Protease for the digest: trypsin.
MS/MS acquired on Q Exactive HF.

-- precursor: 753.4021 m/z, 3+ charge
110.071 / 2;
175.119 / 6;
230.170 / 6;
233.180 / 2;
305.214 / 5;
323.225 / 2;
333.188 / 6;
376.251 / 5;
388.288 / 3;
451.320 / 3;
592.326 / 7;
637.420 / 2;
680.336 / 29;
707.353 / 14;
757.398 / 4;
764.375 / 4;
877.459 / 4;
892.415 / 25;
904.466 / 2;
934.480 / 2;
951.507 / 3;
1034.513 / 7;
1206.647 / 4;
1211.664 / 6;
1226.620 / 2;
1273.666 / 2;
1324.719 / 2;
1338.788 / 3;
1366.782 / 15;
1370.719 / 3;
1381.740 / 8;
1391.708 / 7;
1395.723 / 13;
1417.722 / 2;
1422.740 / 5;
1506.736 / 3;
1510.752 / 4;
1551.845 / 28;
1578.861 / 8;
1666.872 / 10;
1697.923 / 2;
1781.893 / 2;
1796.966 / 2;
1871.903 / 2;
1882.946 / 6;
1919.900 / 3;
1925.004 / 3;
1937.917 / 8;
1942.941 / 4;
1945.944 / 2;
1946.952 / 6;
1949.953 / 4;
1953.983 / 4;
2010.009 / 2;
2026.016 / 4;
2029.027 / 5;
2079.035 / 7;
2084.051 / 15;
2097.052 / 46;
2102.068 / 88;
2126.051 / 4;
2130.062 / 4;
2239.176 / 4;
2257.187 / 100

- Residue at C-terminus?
  R = arginine.

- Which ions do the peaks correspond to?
  175.119 = y1, 305.214 = cleaved tag, 333.188 = y3, 376.251 = b1, 592.326 = b3, 680.336 = y6, 707.353 = b4, 764.375 = b5, 877.459 = b6, 892.415 = y8, 934.480 = b7, 1324.719 = y9, 1338.788 = a8, 1366.782 = b8, 1381.740 = y10, 1551.845 = y12, 1578.861 = b10, 1666.872 = y13, 1781.893 = y14, 1796.966 = b12, 1882.946 = y15

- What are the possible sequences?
  1) [+304.2071]-ATDN[+0.9840]GLGK[+304.2071]PDFAEASR, 99%

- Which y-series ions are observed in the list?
  y1, y3, y6, y8, y9, y10, y12, y13, y14 and y15.

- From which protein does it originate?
  Potassium voltage-gated channel subfamily A member 6 (Kcna6, P17659), residues 492 to 507.